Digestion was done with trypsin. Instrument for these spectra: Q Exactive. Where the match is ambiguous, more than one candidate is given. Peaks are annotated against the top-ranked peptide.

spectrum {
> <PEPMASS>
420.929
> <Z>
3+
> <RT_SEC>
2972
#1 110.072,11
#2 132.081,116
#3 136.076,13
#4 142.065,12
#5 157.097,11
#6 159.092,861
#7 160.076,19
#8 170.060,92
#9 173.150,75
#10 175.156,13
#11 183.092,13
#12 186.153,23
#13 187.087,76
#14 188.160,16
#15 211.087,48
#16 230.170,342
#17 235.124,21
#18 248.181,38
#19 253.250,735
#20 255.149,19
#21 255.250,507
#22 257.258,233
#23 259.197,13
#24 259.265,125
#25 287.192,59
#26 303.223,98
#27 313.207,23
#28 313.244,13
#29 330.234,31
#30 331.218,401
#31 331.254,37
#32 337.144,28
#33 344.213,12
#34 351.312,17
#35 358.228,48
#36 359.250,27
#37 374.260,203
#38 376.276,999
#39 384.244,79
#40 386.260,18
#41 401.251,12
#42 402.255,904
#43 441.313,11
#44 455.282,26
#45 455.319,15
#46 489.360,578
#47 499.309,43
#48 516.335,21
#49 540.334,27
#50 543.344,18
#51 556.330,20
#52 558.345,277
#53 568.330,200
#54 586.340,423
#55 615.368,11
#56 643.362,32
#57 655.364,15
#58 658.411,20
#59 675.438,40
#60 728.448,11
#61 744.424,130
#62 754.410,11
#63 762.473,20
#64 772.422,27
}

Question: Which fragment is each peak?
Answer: 376.276 [y1 +K[+229.1629]] | 489.360 [y2 +L] | 675.438 [y3 +W] | 762.473 [y4 +S] | 331.218 [b1 +[+229.1629]-T] | 402.255 [b2 +A] | 499.309 [b3 +P] | 586.340 [b4 +S] | 772.422 [b5 +W] | 359.250 [y1-NH3] | 658.411 [y3-NH3] | 384.244 [b2-H2O] | 568.330 [b4-H2O] | 754.410 [b5-H2O] | 303.223 [a1] | 374.260 [a2] | 558.345 [a4] | 744.424 [a5] | 159.092 [immonium W] | 230.170 [cleaved tag]

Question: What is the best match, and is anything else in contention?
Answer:
  [+229.1629]-TAPSWLK[+229.1629] (very strong)

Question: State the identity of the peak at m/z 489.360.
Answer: The peak at m/z 489.360 comes from y2, that is, the last 2 residues (LK), charge 1+.